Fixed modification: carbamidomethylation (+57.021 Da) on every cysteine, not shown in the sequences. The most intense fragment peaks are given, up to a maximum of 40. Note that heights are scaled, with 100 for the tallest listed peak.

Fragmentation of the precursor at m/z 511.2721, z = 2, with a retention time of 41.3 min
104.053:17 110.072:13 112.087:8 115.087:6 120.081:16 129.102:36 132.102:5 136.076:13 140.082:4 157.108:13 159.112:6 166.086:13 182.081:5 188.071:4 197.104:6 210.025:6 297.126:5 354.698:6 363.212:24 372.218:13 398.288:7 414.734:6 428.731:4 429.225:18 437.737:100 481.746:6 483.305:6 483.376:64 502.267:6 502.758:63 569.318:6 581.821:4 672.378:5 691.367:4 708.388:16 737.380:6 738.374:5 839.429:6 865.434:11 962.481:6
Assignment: RQNLGRMF 99%
Modified residues: none | Molecular formula: C43H72N16O11S | Matched intensity: 37% | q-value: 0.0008 | From protein: AP-2 complex subunit alpha-2 (AP2A2, O94973) | Taxon: Homo sapiens | Neutral mass: 1020.530 Da | Order taken from the database: N3-G5
Matched peaks:
ion	m/z
y(1)	166.09
y(2)	297.13
y(6)	737.38
y(7)	865.43
b(5)	569.32
b(6)++	363.21
b(7)++	428.73
b(6)-NH3	708.39
b(6)-NH3++	354.70
b(7)-NH3	839.43
precursor-H2O++	502.27
precursor-NH3++	502.76
immonium M	104.05
immonium R-NH3	112.09
immonium F	120.08

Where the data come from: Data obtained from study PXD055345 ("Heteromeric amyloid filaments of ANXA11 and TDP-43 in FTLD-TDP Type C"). The sample under study is from Homo sapiens. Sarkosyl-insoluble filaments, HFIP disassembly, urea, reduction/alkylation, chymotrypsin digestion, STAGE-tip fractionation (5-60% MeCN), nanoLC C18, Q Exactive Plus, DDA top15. Conditions of this sample: material: prefrontal cortex, sarkosyl-insoluble filament extract; clinical group: FTLD-TDP type C; extract: sarkosyl-insoluble, chymotrypsin digest; fraction: 2. Proteins were subjected to digestion with chymotrypsin. Run on Q Exactive Plus, fragmented with HCD.